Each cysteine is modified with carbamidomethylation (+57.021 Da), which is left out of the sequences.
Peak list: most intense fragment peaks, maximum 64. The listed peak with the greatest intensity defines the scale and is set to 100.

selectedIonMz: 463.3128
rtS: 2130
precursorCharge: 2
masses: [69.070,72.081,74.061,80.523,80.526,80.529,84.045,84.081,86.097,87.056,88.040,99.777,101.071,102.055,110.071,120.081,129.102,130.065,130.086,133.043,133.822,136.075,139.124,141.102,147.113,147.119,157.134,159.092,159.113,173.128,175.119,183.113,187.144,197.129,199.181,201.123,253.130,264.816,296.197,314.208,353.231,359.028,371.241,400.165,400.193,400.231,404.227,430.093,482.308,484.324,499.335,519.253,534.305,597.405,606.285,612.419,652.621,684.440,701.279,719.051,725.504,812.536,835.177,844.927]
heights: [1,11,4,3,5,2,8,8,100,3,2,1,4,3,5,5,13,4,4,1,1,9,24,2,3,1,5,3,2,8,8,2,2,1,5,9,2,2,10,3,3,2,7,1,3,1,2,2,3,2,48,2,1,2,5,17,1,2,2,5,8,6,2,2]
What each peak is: 147.113 (y1 +K) | 499.335 (y4 +PVR) | 612.419 (y5 +I) | 725.504 (y6 +I) | 812.536 (y7 +S) | 201.123 (b2 +LS) | 314.208 (b3 +I) | 129.102 (y1-H2O) | 130.086 (y1-NH3) | 482.308 (y4-NH3) | 183.113 (b2-H2O) | 296.197 (b3-H2O) | 173.128 (a2) | 197.129 (PV internal) | 353.231 (PVR internal) | 72.081 (imm. V) | 84.081 (imm. K-NH3) | 86.097 (imm. L/I)
Sequence: LSIIPVRK (99%)
Calculated mass: 924.6120 Da | Error: -1.1 ppm | Bonds covered: 5 of 7 | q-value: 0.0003 | Order not shown by the fragments: P5-R7

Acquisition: The sample was prepared from Schistosoma mansoni. Sample conditions: material: esophageal fragment; time: adult, 45 days after mouse infection. Digestion protease: trypsin.